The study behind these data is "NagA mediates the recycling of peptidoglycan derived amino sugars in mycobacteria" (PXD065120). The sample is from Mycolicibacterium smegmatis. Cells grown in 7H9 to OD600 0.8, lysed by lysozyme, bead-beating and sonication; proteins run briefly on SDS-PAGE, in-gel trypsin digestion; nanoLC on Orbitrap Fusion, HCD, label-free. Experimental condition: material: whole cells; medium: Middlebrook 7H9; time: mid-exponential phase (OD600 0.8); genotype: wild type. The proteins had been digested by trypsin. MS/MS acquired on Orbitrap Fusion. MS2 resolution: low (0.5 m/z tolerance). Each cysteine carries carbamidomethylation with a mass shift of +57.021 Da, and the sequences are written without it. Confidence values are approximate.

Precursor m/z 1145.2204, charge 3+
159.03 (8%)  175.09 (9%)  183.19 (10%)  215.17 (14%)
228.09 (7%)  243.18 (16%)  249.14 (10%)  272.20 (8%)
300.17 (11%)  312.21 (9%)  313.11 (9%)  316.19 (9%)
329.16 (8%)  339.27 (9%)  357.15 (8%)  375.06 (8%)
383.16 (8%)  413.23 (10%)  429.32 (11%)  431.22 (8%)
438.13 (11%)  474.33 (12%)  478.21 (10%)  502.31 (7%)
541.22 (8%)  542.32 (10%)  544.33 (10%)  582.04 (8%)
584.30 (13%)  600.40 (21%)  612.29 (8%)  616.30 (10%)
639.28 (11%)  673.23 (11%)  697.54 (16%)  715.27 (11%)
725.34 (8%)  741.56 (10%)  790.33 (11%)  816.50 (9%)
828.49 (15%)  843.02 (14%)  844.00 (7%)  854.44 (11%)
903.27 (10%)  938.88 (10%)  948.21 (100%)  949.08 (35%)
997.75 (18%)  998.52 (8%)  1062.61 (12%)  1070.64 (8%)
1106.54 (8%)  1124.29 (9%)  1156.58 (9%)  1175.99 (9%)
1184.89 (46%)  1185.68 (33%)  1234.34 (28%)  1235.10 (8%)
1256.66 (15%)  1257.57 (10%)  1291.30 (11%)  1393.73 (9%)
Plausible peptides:
1) LEADDM[+15.9949]YLVGTSEVPLAGYHADEILDLSAGPR: firm, 99%
Theoretical neutral mass: 3432.6395 Da
Share of listed intensity explained: 55%
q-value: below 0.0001
Protein: Serine--tRNA ligase (serS, A0R638)
Residues: 216-247
Protein's organism: Mycolicibacterium smegmatis
Order taken from the database: L1-E2, A3-D4, M6-Y7, T11-E13, P15-L16, A17-Y19, E23-I24, L27-A29
Ion assignments: y1 175.09 | a2 215.17 | b2 243.18 | y2 272.20 | y3-17 312.21 | y3 329.16 | y4-17 383.16 | b4 429.32 | b5 544.33 | y6 600.40 | b6-18 673.23 | y7 715.27 | y23^3 790.33 | y8 828.49 | y16^2 843.02 | b7 854.44 | y18^2 948.21 | y19^2 997.75 | y10 1070.64 | y22^2 1156.58 | y23^2 1184.89 | y11 1185.68 | y24^2 1234.34 | y12 1256.66 | y12 13C 1257.57 | y13 1393.73